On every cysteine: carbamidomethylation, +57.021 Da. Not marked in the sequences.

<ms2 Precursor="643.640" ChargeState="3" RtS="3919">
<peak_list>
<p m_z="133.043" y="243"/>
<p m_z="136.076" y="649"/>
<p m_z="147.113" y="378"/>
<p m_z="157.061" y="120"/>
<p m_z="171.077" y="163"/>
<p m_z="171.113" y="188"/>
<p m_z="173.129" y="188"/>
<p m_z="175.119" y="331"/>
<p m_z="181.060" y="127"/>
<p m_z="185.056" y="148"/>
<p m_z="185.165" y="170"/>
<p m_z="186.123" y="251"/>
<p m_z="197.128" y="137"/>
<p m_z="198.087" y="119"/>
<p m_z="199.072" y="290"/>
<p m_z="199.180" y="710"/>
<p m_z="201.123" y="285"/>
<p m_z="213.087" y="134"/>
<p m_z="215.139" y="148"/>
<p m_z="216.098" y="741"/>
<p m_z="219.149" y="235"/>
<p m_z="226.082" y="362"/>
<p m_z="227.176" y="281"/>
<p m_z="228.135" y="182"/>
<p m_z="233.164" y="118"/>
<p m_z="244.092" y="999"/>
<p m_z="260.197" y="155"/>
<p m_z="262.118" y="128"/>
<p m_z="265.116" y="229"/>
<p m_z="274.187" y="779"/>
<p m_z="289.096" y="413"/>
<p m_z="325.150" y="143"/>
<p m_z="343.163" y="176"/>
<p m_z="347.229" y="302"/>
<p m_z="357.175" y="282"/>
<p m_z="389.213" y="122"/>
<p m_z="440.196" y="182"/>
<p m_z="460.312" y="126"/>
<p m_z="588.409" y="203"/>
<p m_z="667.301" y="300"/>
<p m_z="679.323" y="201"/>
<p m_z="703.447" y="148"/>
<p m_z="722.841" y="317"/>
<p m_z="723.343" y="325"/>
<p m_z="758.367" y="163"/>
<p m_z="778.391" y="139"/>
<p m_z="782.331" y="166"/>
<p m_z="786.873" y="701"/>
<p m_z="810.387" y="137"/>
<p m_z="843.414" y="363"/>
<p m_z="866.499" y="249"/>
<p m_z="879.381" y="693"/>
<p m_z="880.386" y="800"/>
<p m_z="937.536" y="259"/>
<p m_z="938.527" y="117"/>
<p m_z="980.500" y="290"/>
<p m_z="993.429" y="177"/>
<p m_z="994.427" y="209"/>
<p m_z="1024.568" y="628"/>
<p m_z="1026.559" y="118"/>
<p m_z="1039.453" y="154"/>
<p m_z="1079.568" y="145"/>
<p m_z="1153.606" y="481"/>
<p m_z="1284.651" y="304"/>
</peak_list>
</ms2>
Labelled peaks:
m/z 147.113: y1
m/z 260.197: y2
m/z 347.229: y3
m/z 460.312: y4
m/z 588.409: y5
m/z 866.499: y7
m/z 937.536: y8
m/z 1024.568: y9
m/z 1153.606: y10
m/z 1284.651: y11
m/z 722.841: y12^2
m/z 758.367: y13^2
m/z 786.873: y14^2
m/z 843.414: y15^2
m/z 244.092: b2
m/z 357.175: b3
m/z 226.082: b2-H2O
m/z 216.098: a2
m/z 171.113: internal IG
m/z 173.129: internal IS-CO
m/z 201.123: internal IS
m/z 289.096: internal GAC
m/z 133.043: Imm-C(cam)
m/z 136.076: Imm-Y
m/z 723.343: y12^2 13C
Call: NEIGACMESAYDKISLK (very high)
Chemical formula: C81H133N21O29S2
Bonds covered: 14 of 16
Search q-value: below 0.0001
Protein match: 26S proteasome non-ATPase regulatory subunit 8 (A0A7M7LMI2)
Probably co-isolated: LIYSPTGSINPDYDDVR, charge 3, m/z 642.31; its peaks: y1 175.119, b2 227.176, y2 274.187, y3 389.213, y5 667.301, y6 782.331, y7 879.381, y8 993.429

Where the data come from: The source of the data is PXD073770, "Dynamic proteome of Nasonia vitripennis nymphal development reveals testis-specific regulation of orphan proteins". organism=Nasonia vitripennis. Peptides were generated by digestion with trypsin. The mass spectrometer used for acquisition was Q Exactive HF.